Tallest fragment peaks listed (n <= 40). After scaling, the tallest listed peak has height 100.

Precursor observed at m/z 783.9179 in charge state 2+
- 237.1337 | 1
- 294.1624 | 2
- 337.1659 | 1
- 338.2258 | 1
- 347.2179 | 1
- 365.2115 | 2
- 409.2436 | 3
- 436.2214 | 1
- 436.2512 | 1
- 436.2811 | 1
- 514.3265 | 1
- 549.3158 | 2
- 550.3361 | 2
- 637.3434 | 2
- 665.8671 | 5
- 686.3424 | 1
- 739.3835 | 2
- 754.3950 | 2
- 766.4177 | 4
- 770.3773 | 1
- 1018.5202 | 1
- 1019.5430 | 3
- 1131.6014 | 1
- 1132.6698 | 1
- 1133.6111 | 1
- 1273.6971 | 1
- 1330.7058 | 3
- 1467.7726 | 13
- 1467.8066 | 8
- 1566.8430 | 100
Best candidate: VHGAALGEKEVEATR (good, 90%)
PTMs: none
Formula: C66H111N21O23
Error: +3.2 ppm
Intensity explained: 15%
Observed mass: 1565.821 Da
Order taken from the database: G7-R15
Peaks accounted for: 1018.5202 [y9+], 1131.6014 [y10+ +L], 1273.6971 [y12+ +AA], 637.3434 [y12++], 1330.7058 [y13+ +G], 1467.7726 [y14+ +H], 237.1337 [b2+ +VH], 549.3158 [b6+], 686.3424 [y6-H2O+]

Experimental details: The biological material was derived from Arabidopsis thaliana. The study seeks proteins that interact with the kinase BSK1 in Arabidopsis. Experimental condition: material: seedlings; time: 10 days; extract: anti-GFP immunoprecipitation. Protein cleavage by trypsin. Run on timsTOF Pro, fragmented with CID.